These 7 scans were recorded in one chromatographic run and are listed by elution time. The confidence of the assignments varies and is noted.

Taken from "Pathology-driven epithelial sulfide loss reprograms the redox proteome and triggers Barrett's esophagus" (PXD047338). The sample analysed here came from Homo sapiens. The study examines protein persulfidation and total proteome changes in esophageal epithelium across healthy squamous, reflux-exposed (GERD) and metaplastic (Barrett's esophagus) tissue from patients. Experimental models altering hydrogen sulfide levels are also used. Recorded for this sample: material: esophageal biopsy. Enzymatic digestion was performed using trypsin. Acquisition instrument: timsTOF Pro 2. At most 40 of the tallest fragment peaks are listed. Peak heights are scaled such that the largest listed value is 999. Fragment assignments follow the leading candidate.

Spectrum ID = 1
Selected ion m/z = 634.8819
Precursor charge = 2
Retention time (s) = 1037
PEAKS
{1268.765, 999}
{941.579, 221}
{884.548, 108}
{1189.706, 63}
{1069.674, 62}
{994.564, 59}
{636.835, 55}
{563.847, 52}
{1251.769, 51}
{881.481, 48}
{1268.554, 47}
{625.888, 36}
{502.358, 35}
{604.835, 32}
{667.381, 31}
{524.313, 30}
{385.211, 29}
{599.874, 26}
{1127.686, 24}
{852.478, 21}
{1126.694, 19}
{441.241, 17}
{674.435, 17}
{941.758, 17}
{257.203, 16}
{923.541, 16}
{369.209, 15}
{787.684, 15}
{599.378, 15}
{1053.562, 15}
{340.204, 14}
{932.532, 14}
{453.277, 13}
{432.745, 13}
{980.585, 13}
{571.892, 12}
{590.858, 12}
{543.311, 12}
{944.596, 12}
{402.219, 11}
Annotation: 884.548 [y9] | 941.579 [y10] | 1069.674 [y11] | 1126.694 [y12] | 563.847 [y12++] | 599.378 [y13++] | 881.481 [b11] | 441.241 [b11++] | 994.564 [b12] | 590.858 [y13-NH3++] | 625.888 [p-H2O++] | 1268.765 [p]
Sequence: AAGKGPLATGGIKK (99%)

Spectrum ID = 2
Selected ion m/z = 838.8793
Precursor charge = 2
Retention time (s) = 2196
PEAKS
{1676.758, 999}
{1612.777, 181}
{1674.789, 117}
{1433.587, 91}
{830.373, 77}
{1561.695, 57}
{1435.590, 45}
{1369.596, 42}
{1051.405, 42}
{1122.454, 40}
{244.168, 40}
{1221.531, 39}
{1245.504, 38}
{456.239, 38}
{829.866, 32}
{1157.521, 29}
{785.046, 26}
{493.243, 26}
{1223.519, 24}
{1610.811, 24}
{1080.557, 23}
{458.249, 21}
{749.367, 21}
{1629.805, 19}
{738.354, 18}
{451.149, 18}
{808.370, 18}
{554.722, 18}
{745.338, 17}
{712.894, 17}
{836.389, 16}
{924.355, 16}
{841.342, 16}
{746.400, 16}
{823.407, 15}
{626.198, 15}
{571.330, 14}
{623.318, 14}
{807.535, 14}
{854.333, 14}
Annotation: 244.168 [y2] | 456.239 [y4] | 451.149 [b4] | 1051.405 [b9] | 1122.454 [b10] | 1221.531 [b11] | 1433.587 [b13] | 1157.521 [b11-CH4SO] | 1369.596 [b13-CH4SO] | 829.866 [p-H2O++] | 830.373 [p-NH3++] | 1676.758 [p]
Sequence: STM[Oxidation]DFSTHQAVPDPK (90%)

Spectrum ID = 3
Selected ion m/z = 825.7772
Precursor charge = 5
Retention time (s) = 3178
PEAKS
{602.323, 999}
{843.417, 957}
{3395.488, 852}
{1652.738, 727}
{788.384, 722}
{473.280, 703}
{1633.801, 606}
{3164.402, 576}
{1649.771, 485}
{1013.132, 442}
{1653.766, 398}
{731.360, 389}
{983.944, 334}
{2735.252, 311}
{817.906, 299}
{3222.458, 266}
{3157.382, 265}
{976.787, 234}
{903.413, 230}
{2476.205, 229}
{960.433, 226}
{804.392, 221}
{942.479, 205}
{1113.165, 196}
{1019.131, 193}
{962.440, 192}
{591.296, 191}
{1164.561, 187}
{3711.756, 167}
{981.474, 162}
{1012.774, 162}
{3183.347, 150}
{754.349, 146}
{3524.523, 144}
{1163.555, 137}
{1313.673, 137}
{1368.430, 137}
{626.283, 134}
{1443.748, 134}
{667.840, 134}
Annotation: 473.280 [y4] | 602.323 [y5] | 731.360 [y6] | 788.384 [y7] | 903.413 [y8] | 960.433 [y9] | 3183.347 [y30] | 843.417 [b9] | 942.479 [b10] | 3222.458 [b32] | 1113.165 [b33+++] | 591.296 [b13-H2O++]
Sequence: AGTGLKGEEVEGAGWM[Oxidation]PGREPTTHAEAQGDEGDGEEGLQR (60%)

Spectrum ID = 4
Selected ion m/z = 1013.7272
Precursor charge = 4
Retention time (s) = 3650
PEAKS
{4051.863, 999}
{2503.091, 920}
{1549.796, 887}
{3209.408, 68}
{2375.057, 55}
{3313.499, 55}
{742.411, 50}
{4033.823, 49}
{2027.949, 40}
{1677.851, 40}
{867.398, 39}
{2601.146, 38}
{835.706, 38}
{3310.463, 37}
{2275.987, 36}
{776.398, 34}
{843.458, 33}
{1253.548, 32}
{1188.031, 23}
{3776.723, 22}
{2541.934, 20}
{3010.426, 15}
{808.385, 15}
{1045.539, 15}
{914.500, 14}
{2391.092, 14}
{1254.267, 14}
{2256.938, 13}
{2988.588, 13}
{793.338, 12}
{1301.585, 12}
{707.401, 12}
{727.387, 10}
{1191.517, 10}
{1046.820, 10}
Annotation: 742.411 [y6] | 843.458 [y7] | 914.500 [y8] | 1549.796 [y14] | 1677.851 [y15] | 2275.987 [b21] | 2375.057 [b22] | 1188.031 [b22++] | 2503.091 [b23] | 867.398 [b24+++] | 1046.820 [b29+++] | 3209.408 [b30] | 3310.463 [b31] | 3776.723 [b35]
Sequence: SLPM[Oxidation]DHPDSSQHGPPFEGQSQVQPPPSQEATPLQQEK (60%)

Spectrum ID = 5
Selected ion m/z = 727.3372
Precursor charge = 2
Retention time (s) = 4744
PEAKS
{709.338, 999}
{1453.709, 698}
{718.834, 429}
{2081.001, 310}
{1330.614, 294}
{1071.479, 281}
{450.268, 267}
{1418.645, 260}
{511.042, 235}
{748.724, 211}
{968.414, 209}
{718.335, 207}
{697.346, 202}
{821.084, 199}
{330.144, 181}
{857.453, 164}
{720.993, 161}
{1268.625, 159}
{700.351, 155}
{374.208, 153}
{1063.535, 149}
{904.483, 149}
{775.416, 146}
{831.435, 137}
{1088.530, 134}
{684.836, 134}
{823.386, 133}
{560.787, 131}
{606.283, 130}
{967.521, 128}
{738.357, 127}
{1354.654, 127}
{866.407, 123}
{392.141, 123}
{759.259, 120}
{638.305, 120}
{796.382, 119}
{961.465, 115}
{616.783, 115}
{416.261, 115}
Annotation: 866.407 [y8] | 606.283 [y11-H2O++] | 718.335 [p-H2O++] | 718.834 [p-NH3++]
Sequence: [Gln->pyro-Glu]-QLFTDVATGEM[Oxidation]SR (60%)

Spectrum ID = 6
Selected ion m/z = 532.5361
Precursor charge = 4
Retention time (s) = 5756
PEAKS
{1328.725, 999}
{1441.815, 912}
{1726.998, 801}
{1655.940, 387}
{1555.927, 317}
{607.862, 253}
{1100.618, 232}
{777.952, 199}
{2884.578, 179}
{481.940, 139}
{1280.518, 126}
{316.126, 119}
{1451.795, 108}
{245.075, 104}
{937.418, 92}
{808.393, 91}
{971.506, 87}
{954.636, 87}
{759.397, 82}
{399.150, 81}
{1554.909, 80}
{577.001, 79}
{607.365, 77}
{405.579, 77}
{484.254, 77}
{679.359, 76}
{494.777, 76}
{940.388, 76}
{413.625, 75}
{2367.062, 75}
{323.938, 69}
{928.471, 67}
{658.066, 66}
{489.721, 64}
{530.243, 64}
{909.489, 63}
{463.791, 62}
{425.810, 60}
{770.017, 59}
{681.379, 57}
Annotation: 1100.618 [y9] | 607.365 [y10++] | 1328.725 [y11] | 1441.815 [y12] | 1554.909 [y13] | 777.952 [y13++] | 1655.940 [y14] | 1726.998 [y15] | 245.075 [int. DE]
Sequence: GVDEATIIDILTKRNNAQR (90%)

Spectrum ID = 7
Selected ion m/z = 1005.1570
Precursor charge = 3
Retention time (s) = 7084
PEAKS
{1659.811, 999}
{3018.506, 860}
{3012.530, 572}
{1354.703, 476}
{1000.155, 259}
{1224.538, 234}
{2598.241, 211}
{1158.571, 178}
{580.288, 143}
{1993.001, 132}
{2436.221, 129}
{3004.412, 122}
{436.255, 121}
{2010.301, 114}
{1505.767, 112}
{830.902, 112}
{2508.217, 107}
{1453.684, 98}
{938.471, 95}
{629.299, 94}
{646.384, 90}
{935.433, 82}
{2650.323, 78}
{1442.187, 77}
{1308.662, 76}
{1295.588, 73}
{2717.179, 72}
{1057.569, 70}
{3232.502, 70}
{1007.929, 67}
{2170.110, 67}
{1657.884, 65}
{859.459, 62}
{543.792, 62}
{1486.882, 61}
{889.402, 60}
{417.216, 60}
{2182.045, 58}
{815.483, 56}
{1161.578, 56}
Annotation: 1224.538 [y10] | 1295.588 [y11] | 1659.811 [y15] | 417.216 [b4] | 1158.571 [b11] | 1354.703 [b13] | 2436.221 [y23-CH4SO] | 1442.187 [y27-NH3++] | 436.255 [int. PGPLA]
Sequence: [Acetyl]-AGVFPYRGPGNPVPGPLAPLPDYM[Oxidation]SEEK (60%)